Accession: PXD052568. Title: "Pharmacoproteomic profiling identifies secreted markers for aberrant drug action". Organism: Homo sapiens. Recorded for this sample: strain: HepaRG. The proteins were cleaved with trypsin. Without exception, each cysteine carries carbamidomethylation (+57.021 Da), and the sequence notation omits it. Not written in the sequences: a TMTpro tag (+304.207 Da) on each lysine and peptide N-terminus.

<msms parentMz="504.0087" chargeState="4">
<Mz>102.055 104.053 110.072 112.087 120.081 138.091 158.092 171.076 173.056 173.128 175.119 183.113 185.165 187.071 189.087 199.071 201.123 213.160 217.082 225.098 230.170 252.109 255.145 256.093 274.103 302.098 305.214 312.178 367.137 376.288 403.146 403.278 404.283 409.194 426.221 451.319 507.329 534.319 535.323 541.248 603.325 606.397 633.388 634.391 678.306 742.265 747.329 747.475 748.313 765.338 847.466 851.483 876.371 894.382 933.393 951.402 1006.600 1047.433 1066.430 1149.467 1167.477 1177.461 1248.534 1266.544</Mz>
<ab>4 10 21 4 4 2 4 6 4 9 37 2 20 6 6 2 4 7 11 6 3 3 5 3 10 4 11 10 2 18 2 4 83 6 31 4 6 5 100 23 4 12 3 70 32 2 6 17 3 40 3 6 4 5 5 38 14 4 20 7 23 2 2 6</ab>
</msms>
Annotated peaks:
y1: 175.119
y2: 312.178
y3: 426.221
y4: 541.248
y5: 678.306
y6: 765.338
y7: 894.382
y8: 951.402
y9: 1066.430
y10: 1167.477
y11: 1266.544
b1: 404.283
b2: 535.323
b3: 634.391
b4: 747.475
y1-NH3: 158.092
y3-NH3: 409.194
y6-H2O: 747.329
y6-NH3: 748.313
y7-H2O: 876.371
y8-H2O: 933.393
y10-H2O: 1149.467
y11-H2O: 1248.534
a1: 376.288
a2: 507.329
a3: 606.397
int. DG: 173.056
int. VT-CO: 173.128
int. VT-H2O: 183.113
int. VI-CO: 185.165
int. GE: 187.071
int. TD-CO: 189.087
int. TD-H2O: 199.071
int. VT: 201.123
int. VI: 213.160
int. TD: 217.082
int. SH: 225.098
int. NH: 252.109
int. TDG-H2O: 256.093
int. TDG: 274.103
int. DGE: 302.098
int. HDN: 367.137
int. TDGE: 403.146
immonium E: 102.055
immonium M: 104.053
immonium H: 110.072
immonium R-NH3: 112.087
cleaved tag: 305.214
Plausible peptides:
- VMVIVTDGESHDNHR (almost certain, 99%)
Mods: only the fixed ones
Formula: C78[13C]7H138N24[15N]2O28S
Share of listed intensity explained: 91%
Backbone bonds with an ion: 14 of 14
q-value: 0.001
From protein: Integrin alpha-1 (ITGA1, P56199)
Taxon: Homo sapiens
Precursor neutral mass: 2012.006 Da
Stretches of unproven order: none